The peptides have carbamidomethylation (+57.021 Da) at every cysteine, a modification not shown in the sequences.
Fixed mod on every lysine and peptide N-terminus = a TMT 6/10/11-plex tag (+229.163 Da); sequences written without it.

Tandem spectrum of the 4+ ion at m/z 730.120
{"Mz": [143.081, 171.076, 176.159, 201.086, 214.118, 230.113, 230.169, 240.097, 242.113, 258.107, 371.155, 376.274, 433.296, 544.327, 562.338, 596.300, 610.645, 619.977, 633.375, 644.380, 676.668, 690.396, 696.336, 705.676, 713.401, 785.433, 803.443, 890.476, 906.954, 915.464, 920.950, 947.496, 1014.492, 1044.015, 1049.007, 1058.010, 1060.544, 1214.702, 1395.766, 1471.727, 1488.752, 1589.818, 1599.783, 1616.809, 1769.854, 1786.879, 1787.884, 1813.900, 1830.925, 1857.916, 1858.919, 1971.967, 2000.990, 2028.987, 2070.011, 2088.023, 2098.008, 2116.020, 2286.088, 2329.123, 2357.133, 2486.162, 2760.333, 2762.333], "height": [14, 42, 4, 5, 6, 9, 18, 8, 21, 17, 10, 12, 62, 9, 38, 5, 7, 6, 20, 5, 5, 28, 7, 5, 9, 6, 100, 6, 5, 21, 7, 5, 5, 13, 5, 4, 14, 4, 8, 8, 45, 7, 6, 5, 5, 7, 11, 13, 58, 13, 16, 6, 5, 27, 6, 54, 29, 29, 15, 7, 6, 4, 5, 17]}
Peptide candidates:
#1 GMVGRP[+15.9949]GRP[+15.9949]GFDGAP[+15.9949]GAP[+15.9949]GSP[+15.9949]GAEGK	0.35
#2 other	0.65
Marked peaks:
803.443 y6
433.296 y2
1488.752 b12
171.076 int. P[+15.9949]G
562.338 y3
690.396 y5
242.113 int. GAP[+15.9949]
633.375 y4
230.169 whole tag
258.107 int. P[+15.9949]GS
1858.919 b17 13C
1060.544 y9
143.081 int. P[+15.9949]G-CO
1857.916 b17
376.274 y1
1787.884 b16 13C
371.155 int. P[+15.9949]GSP[+15.9949]
713.401 b5-NH3
544.327 y3-H2O
1471.727 b12-NH3
240.097 int. P[+15.9949]GS-H2O
1786.879 b16
920.950 b17-NH3++
890.476 y7
619.977 b17+++
1599.783 b14-NH3
785.433 y6-H2O
201.086 int. SP[+15.9949]
676.668 b19+++
1014.492 b19++
1616.809 b14
705.676 b20+++
596.300 b16+++
1049.007 b20-H2O++
1769.854 b16-NH3
947.496 y8
1058.010 b20++

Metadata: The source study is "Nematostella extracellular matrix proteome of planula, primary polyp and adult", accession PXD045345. The sample was prepared from Nematostella vectensis. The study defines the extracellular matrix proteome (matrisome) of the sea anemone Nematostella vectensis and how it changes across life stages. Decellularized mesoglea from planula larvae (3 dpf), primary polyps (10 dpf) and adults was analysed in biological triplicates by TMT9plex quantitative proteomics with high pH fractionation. Sample details: material: decellularized mesoglea (extracellular matrix). The protease used was trypsin. Tandem mass spectra were obtained on Q Exactive.